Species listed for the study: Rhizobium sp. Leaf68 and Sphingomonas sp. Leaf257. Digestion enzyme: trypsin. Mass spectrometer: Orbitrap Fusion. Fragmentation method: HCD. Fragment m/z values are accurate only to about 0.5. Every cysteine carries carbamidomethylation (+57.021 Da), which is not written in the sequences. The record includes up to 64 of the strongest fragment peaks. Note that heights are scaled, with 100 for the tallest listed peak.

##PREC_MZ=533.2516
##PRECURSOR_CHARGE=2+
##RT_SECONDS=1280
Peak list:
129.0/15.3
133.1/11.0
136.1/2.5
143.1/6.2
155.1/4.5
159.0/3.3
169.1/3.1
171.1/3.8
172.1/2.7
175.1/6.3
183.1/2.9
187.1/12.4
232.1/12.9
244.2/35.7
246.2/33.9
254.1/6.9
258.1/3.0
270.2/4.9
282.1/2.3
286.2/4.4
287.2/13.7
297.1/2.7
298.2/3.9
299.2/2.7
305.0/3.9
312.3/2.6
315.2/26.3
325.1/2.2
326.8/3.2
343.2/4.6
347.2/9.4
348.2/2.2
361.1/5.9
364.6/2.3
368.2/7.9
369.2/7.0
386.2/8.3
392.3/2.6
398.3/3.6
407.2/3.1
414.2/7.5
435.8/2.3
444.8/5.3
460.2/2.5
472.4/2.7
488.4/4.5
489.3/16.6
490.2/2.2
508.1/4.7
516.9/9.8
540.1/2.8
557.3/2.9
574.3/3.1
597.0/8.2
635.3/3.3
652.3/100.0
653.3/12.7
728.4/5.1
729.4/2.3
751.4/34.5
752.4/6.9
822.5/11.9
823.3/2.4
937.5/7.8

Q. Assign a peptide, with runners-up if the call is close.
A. GADAVYQDAR
How sure: very high, 99%

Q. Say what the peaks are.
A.
- 129.0: b2
- 136.1: Y immonium
- 175.1: y1
- 244.2: b3
- 246.2: y2
- 287.2: a4
- 297.1: b4-H2O
- 315.2: b4
- 361.1: y3
- 386.2: a5
- 414.2: b5
- 489.3: y4
- 490.2: y4 iso1
- 635.3: y5-NH3
- 652.3: y5
- 653.3: y5 iso1
- 751.4: y6
- 752.4: y6 iso1
- 822.5: y7
- 823.3: y7 iso1
- 937.5: y8

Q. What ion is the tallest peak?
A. The ion at m/z 652.3 is y5, corresponding to the last 5 residues (YQDAR), charge 1+.